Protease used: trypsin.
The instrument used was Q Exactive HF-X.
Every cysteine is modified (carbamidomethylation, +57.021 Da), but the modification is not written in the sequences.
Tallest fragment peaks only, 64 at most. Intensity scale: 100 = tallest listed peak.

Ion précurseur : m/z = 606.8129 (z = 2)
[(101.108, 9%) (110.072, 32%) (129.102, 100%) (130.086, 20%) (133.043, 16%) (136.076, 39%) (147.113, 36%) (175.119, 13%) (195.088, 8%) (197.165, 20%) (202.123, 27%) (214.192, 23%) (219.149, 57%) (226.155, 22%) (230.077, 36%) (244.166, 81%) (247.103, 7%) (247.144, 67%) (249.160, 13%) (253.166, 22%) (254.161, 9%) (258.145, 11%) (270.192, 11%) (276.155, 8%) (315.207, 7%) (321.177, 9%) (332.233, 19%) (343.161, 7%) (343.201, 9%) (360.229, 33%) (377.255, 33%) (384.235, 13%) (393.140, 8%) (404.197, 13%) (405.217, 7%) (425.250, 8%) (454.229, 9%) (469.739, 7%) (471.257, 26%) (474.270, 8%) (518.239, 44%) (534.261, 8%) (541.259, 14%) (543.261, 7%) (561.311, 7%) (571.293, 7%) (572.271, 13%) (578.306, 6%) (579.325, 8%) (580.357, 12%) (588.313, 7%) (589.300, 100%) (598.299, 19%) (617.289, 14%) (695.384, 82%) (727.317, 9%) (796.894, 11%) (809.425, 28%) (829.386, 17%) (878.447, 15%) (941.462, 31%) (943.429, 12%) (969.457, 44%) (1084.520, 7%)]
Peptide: IRNPVDNCPK (99%)
PTMs: only the fixed ones
Theoretical neutral mass: 1211.6081 Da
Mass error: +2.6 ppm
Share of listed intensity explained: 46%
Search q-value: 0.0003
Measured neutral mass: 1211.611 Da
Residues the ladder does not order: I1-R2, P4-V5
Identified fragments: 147.11 is y_1; 244.17 is y_2; 404.20 is y_3; 518.24 is y_4; 829.39 is y_7; 943.43 is y_8; 270.19 is b_2; 384.24 is b_3; 580.36 is b_5; 695.38 is b_6; 809.43 is b_7; 405.22 is b_7(2+); 969.46 is b_8; 129.10 is y_1-18; 130.09 is y_1-17; 226.16 is y_2-18; 541.26 is y_9-18(2+); 253.17 is b_2-17; 941.46 is a_8; 598.30 is parent-17(2+); 101.11 is immonium K; 133.04 is immonium C(cam)